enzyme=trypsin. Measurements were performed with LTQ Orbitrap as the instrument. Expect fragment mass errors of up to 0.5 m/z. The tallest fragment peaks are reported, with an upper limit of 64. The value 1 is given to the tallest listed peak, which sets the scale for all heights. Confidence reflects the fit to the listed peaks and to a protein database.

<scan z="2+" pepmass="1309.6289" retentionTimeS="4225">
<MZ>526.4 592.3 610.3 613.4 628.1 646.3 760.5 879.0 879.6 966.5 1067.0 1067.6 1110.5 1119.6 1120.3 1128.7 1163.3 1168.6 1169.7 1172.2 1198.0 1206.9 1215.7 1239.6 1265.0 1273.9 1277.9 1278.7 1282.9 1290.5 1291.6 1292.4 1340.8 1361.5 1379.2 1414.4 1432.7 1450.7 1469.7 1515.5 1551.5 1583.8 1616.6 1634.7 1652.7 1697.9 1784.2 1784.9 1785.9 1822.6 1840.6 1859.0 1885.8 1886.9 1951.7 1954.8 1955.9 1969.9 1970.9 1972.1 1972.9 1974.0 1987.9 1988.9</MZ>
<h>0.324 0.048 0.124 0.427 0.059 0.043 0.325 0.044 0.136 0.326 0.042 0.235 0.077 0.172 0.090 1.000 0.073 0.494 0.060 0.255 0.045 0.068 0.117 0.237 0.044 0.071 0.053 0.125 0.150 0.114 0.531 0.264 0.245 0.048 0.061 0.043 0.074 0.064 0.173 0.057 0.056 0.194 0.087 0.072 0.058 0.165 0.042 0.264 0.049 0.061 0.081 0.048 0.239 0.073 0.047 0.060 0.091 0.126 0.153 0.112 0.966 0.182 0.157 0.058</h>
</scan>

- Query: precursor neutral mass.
  2617.243 Da, which is the difference m/z − 1.00728 multiplied by 2.

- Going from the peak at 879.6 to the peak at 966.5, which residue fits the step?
  With a residue mass of 87.0, serine (S) matches the gap of 86.9.

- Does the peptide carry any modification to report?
  Yes, the peptide has a heavy SILAC label on K26.

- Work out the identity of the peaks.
  879.6,y8
966.5,y9 +S
1067.6,y10 +T
1168.6,y11 +T
1239.6,y12 +A
1340.8,y13 +T
1469.7,y14 +E
1583.8,y15 +N
1697.9,y16 +N
1784.9,y17 +S
1885.8,y18 +T
1972.9,y19 +S
1128.7,y22++ +PSV
1172.2,y23++ +S
1215.7,y24++ +S
646.3,b7
1450.7,b15
1551.5,b16 +T
1652.7,b17 +T
1954.8,y19-H2O
1955.9,y19-NH3
1119.6,y22-H2O++
628.1,b7-H2O
1361.5,b14-H2O
1634.7,b17-H2O
1169.7,y11 isotope
1785.9,y17 isotope
1886.9,y18 isotope
1974.0,y19 isotope

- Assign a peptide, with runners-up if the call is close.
  STSSPSVSTSNNETATTSLFSPANPK[Label:13C(6)]
Confidence: near certain, 99%

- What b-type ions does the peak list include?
  b7, b15, b16 and b17.